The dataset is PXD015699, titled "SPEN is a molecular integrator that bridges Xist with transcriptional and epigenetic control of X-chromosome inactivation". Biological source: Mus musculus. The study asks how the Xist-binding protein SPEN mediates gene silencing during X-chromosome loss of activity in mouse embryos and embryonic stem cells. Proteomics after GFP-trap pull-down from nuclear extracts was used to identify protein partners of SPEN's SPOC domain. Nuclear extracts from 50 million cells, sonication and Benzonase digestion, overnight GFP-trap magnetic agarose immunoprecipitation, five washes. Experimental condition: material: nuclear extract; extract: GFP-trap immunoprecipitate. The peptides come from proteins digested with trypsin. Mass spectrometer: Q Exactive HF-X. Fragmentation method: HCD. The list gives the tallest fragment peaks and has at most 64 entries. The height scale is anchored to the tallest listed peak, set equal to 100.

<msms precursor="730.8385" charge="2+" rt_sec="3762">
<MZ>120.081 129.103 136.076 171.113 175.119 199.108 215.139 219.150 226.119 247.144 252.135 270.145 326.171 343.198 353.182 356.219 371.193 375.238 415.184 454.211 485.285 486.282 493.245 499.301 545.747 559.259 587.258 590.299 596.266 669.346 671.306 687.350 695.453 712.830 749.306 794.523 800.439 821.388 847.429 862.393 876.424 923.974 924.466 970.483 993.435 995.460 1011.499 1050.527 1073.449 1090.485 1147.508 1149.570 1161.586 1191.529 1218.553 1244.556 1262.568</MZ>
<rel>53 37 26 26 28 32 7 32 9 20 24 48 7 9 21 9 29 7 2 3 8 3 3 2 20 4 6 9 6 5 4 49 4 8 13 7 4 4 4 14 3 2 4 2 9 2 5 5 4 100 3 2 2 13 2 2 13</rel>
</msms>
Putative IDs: {"TPATPM[+15.9949]IQCE[-18.0106]LCR": "unlikely, 35%"}
Precursor neutral mass: 1459.662 Da
Marked peaks:
mz,ion
171.11,a2
175.12,y1
199.11,b2
252.14,b3-H2O
270.15,b3
343.20,a4
353.18,b4-H2O
371.19,b4
545.75,y9^2
596.27,y10^2
671.31,y12-H2O^2
993.44,y8
1073.45,y9-NH3
1090.49,y9
1191.53,y10
1244.56,y11-H2O
1262.57,y11